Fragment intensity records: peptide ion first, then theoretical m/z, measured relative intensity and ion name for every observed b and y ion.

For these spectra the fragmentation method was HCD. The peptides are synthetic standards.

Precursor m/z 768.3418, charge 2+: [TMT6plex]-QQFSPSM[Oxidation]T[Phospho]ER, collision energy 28
175.1190|460 y1, 304.1616|999 y2, 358.2288|360 b1, 486.2874|180 b2, 633.3558|220 b3,
816.2958|100 y6, 903.3278|40 y7, 904.4726|80 b6, 1051.5081|40 b7

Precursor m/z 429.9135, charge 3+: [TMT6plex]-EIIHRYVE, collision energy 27
148.0604|360 y1, 247.1288|70 y2, 352.1797|460 y5(2+), 359.2128|350 b1, 361.7236|80 b4(2+),
408.7218|70 y6(2+), 439.7741|529 b5(2+), 465.2638|40 y7(2+), 472.2969|999 b2, 521.3058|529 b6(2+),
566.2933|360 y4, 570.8400|629 b7(2+), 585.3809|380 b3, 703.3522|719 y5, 722.4398|10 b4,
816.4363|50 y6

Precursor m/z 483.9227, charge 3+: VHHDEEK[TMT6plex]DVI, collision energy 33
132.1019|190 y1, 231.1703|50 y2, 237.1346|300 b2, 245.1139|50 b4(2+), 309.6352|100 b5(2+),
374.1565|40 b6(2+), 374.1935|100 b3, 489.2205|40 b4, 552.7854|150 b7(2+), 607.3167|30 y8(2+),
610.2989|999 b8(2+), 618.2631|40 b5, 659.8331|180 b9(2+), 675.8462|30 y9(2+), 703.4551|20 y4,
747.3057|20 b6

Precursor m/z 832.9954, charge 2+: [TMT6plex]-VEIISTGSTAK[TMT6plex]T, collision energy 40
329.2386|350 b1, 458.2812|999 b2, 477.3234|140 y2, 548.3605|100 y3, 571.3653|420 b3,
649.4082|50 y4, 684.4493|170 b4, 736.4402|30 y5, 771.4814|80 b5, 773.4662|20 b11(2+),
793.4617|80 y6, 872.5291|20 b6, 894.5094|60 y7, 929.5505|20 b7, 981.5414|100 y8,
1016.5825|20 b8, 1094.6255|40 y9, 1117.6302|10 b9, 1188.6674|10 b10, 1207.7096|20 y10,
1336.7521|20 y11

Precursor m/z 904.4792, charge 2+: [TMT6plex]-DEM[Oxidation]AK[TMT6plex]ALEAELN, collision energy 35
133.0608|278 y1, 246.1448|222 y2, 345.1971|860 b1, 474.2397|527 b2, 560.8073|278 b6(2+),
594.3453|28 y9(2+), 617.3493|305 b7(2+), 621.2751|55 b3, 667.8630|111 y10(2+), 681.8706|666 b8(2+),
692.3123|55 b4, 717.3892|389 b9(2+), 781.9105|999 b10(2+), 838.4525|305 b11(2+), 1116.6462|55 y8,
1187.6833|55 y9

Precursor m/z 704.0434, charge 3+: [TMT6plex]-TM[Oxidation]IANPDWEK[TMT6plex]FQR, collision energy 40
175.1190|549 y1, 303.1775|80 y2, 331.2179|300 b1, 404.2556|220 y4(2+), 450.2459|80 y3,
468.7769|30 y5(2+), 478.2533|140 b2, 561.8165|999 y6(2+), 591.3373|110 b3, 619.3300|30 y7(2+),
662.3745|70 b4, 667.8564|270 y8(2+), 724.8778|100 y9(2+), 760.3964|140 y10(2+), 776.4174|100 b5,
807.5038|140 y4, 816.9384|50 y11(2+), 936.5464|130 y5, 988.4971|50 b7, 1122.6257|260 y6,
1237.6527|80 y7, 1334.7054|310 y8, 1448.7484|60 y9, 1519.7855|90 y10

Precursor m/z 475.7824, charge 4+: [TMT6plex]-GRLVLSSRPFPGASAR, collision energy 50
175.1190|999 y1, 222.1500|568 b2(2+), 246.1561|126 y2, 278.6920|105 b3(2+), 279.6534|84 y6(2+),
287.1917|242 b1, 328.2263|168 b4(2+), 333.1881|105 y3, 353.1876|11 y7(2+), 366.9030|32 b8(3+),
384.7683|137 b5(2+), 404.2252|105 y4, 428.2843|189 b6(2+), 443.2928|74 b2, 448.2767|32 b10(3+),
461.2467|515 y5, 471.8003|105 b7(2+), 480.6277|11 b11(3+), 499.6348|32 b12(3+), 549.8509|11 b8(2+),
556.3768|42 b3, 558.2994|862 y6, 566.7965|42 y11(2+), 598.3773|11 b9(2+), 623.3386|42 y12(2+),
655.4453|74 b4, 672.8727|11 y13(2+), 705.3679|105 y7, 748.9486|11 b12(2+), 768.5293|32 b5,
802.4206|358 y8, 855.5613|21 b6, 942.5934|105 b7